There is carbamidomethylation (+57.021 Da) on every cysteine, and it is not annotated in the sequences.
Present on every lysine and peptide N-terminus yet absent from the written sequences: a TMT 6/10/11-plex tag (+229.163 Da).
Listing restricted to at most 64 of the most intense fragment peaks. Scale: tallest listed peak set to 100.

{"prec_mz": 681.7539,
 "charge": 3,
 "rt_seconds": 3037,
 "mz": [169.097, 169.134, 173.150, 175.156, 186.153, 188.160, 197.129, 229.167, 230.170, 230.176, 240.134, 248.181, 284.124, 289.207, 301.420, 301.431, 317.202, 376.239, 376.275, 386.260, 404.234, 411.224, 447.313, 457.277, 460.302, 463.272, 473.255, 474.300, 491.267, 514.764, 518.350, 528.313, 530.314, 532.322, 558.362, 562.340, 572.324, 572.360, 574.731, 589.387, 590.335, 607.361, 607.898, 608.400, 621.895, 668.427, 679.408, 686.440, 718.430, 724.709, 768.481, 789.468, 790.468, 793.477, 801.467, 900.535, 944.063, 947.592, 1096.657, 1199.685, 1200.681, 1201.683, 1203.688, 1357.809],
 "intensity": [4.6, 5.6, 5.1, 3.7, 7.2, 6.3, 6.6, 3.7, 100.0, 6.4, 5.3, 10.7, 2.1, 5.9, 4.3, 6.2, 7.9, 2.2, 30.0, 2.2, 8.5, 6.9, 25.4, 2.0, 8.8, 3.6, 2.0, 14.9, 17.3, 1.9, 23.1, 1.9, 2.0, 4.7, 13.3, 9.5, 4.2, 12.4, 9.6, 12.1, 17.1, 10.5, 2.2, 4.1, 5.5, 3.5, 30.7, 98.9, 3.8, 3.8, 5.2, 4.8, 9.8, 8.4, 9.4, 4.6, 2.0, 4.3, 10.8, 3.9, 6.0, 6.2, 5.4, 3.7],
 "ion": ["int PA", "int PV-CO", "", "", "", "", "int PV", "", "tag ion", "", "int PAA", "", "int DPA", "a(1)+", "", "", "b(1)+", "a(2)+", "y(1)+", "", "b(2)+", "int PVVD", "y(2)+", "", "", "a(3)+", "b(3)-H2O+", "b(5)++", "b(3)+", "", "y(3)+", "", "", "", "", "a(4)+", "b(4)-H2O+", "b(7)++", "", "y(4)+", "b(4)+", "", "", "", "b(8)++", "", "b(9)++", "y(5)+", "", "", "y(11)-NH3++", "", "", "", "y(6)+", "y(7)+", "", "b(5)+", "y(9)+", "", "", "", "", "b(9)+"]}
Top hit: SSSVKPVVDPAAAK (confidence 99%)
Modifications: only the fixed ones | Precursor mass error: +2.7 ppm | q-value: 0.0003 | Protein: Anamorsin (Ciapin1, Q8WTY4) | Position in protein: 181-194 | Species: Mus musculus | Observed mass: 2042.240 Da

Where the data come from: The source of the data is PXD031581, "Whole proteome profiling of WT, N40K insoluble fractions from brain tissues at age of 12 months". The sample derives from Mus musculus. The sample was digested using trypsin. Peptides were fragmented with HCD and the spectra were recorded on Q Exactive HF.